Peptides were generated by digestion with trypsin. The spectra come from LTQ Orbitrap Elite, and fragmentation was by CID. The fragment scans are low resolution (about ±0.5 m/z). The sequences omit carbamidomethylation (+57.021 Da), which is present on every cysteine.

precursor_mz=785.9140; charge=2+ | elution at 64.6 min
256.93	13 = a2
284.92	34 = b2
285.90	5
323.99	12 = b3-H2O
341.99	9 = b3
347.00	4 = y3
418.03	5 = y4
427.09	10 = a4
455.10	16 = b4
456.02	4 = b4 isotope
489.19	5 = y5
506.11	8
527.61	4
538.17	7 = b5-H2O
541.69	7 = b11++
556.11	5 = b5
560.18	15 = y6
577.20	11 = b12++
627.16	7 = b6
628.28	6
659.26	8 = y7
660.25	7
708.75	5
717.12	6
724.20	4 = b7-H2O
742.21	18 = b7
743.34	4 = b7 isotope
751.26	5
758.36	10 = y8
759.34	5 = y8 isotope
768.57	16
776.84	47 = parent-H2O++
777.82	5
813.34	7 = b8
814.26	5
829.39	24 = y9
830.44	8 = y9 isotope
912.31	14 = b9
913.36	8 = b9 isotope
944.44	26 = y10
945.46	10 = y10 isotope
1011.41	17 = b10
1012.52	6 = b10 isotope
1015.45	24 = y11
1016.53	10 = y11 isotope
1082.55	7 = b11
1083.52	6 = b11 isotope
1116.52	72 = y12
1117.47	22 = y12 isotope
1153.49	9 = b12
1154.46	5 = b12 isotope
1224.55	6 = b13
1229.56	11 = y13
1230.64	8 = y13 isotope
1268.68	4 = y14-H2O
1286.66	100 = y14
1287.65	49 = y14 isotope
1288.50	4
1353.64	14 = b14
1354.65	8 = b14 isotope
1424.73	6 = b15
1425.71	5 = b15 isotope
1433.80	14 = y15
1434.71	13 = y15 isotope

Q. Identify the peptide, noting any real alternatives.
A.
* HFGITADAVVAAAEAK - high, 99%

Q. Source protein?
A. Transketolase (A4U53_22095, A0A179BRT5, Rhizobium leguminosarum), residues 641 to 656 (shared; other genes: 12).

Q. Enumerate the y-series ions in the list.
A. y3, y4, y5, y6, y7, y8, y9, y10, y11, y12, y13, y14 and y15.

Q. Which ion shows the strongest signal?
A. Identity of m/z 1286.66: y14 - the last 14 residues (GITADAVVAAAEAK), charge 1+.